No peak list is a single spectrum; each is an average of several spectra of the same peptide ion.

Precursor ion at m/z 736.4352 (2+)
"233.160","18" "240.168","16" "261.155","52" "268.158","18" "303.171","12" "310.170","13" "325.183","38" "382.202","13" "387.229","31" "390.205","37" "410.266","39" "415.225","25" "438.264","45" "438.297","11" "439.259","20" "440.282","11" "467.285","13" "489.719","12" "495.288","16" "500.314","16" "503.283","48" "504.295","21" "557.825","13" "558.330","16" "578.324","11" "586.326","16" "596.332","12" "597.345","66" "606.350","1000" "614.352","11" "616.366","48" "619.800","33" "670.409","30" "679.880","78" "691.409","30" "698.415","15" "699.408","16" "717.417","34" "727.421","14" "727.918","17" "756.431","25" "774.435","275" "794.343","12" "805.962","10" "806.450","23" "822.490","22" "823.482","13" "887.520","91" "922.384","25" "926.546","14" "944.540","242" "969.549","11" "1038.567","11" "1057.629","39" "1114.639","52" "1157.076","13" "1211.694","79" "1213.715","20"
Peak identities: 233.16 a(2), 261.16 b(2), 268.16 int. PGI, 303.17 y(3), 325.18 int. PGIG, 387.23 a(4), 390.21 y(4), 415.23 b(4), 438.26 int. PGIGL, 495.29 int. PGIGLG, 503.28 y(5), 504.30 y(5) iso1, 557.83 y(12)(2+), 558.33 y(12)(2+) iso1, 597.35 y(13)-H2O(2+), 606.35 y(13)(2+), 616.37 y(6), 670.41 a(7), 679.88 y(14)(2+), 698.42 b(7), 699.41 y(7)-H2O, 717.42 y(7), 727.42 precursor-H2O(2+), 727.92 precursor-NH3(2+), 756.43 y(8)-H2O, 774.44 y(8), 887.52 y(9), 926.55 y(10)-H2O, 944.54 y(10), 969.55 b(10), 1057.63 y(11), 1114.64 y(12), 1211.69 y(13)
Top hit: LFPGIGLGTLLSGAR
Match confidence: 0.99
Modified residues: none
Calculated mass: 1470.8558 Da

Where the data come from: Taxonomy: Zea mays. Fragmentation used: CID.